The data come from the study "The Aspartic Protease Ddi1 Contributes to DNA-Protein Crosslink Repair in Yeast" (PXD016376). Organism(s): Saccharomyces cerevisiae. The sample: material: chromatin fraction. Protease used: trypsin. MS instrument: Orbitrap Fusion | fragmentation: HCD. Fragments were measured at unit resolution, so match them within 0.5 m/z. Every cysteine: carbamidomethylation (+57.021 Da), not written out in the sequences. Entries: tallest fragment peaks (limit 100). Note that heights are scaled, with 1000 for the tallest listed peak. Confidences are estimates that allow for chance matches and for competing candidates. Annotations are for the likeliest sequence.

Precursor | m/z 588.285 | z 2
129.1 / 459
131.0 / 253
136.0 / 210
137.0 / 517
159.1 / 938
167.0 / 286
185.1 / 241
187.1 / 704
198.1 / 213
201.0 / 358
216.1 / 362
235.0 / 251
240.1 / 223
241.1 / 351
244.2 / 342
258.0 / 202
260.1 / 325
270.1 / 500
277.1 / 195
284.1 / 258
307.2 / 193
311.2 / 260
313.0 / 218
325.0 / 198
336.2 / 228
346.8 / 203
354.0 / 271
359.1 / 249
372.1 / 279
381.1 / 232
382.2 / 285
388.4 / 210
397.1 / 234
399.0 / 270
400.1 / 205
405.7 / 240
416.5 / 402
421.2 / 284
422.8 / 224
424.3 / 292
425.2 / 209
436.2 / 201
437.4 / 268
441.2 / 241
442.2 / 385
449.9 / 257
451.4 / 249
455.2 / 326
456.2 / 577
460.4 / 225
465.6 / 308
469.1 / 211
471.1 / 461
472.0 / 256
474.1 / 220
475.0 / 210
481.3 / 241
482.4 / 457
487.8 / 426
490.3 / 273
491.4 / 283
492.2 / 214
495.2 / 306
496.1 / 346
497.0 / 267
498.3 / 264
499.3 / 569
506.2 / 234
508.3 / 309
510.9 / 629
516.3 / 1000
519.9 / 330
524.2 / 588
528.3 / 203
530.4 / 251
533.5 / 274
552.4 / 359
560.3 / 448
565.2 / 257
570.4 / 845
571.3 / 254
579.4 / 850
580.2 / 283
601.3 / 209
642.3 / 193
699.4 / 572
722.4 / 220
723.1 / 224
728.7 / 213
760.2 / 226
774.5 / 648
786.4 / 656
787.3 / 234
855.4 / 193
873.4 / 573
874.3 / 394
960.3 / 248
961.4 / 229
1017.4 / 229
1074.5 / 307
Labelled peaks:
y2 +DK(+8.01)	270.1
y4 +SV	456.2
y6 +SV	642.3
y7 +G	699.4
y8 +S	786.4
y9 +S	873.4
y9 2+	437.4
y10 +S	960.3
y11 +G	1017.4
y12 +G	1074.5
b2 +TG	159.1
b3 +G	216.1
y9-H2O	855.4
b3-H2O	198.1
b5-H2O	372.1
parent-H2O 2+	579.4
y8 isotope	787.3
y9 isotope	874.3
Putative peptide: TGGSSSGSVSVDK(+8.01)
Posterior probability: 0.99
Mods: a heavy SILAC label on K13
Molecular formula: C39[13C]6H78N12[15N]2O22
Theoretical neutral mass: 1174.5557 Da
Intensity explained: 23%
Bonds covered: 9 of 12
From protein: E3 ubiquitin-protein ligase SNT2 (SNT2, P53127)
Taxon: Saccharomyces cerevisiae
Precursor neutral mass: 1174.555 Da
Residues the ladder does not order: S8-V9, S10-V11, D12-K13